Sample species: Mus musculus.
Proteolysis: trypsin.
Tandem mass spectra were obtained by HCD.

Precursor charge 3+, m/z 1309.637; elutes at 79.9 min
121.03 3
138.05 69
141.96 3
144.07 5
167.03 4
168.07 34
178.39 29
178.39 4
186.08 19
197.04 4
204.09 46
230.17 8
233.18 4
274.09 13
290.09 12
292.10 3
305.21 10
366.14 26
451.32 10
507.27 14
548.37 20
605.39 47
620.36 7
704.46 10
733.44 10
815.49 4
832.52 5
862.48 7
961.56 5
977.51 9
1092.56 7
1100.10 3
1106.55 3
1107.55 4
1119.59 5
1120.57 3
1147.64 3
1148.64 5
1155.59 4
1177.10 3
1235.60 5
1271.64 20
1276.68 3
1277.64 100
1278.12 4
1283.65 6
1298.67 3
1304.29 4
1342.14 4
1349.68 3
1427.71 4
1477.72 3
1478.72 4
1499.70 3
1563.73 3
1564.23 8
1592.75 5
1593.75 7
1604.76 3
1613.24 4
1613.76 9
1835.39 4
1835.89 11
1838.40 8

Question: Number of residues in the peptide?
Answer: Length: 26 residues.

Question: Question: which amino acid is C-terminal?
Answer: Lysine, K.

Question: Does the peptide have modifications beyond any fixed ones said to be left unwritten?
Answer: Yes, it carries a TMTpro tag on the N-terminus, a TMTpro tag on K14, phosphorylation on S16 and a TMTpro tag on K26.

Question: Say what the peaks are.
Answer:
305.21 → cleaved tag
451.32 → y(1)+
507.27 → b(2)+
548.37 → y(2)+
605.39 → y(3)+
620.36 → b(3)+
704.46 → y(4)+
733.44 → b(4)+
815.49 → y(5)-NH3+
832.52 → y(5)+
862.48 → b(5)+
961.56 → y(6)+
977.51 → b(6)+
1106.55 → b(7)+
1107.55 → b(7)+ isotope
1120.57 → b(15)++
1147.64 → y(7)+
1148.64 → y(7)+ isotope
1235.60 → b(8)+
1276.68 → y(8)+
1477.72 → b(10)+
1478.72 → b(10)+ isotope
1592.75 → b(11)+
1593.75 → b(11)+ isotope

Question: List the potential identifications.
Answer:
  [TMTpro]-SDLIEDEELEDTGK[TMTpro]GS[Phospho]EDEWEQVGPK[TMTpro] [probable, 90%]
  [TMTpro]-SDLIEDEELEDT[Phospho]GK[TMTpro]GSEDEWEQVGPK[TMTpro] [outside chance, 10%]
Localization is not certain.

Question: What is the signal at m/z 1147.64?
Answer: The peak at m/z 1147.64 is y(7)+: the last 7 residues (WEQVGPK), charge 1+.

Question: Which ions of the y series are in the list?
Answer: y1, y2, y3, y4, y5, y6, y7 and y8.

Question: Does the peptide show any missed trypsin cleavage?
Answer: 1 altogether: after K14.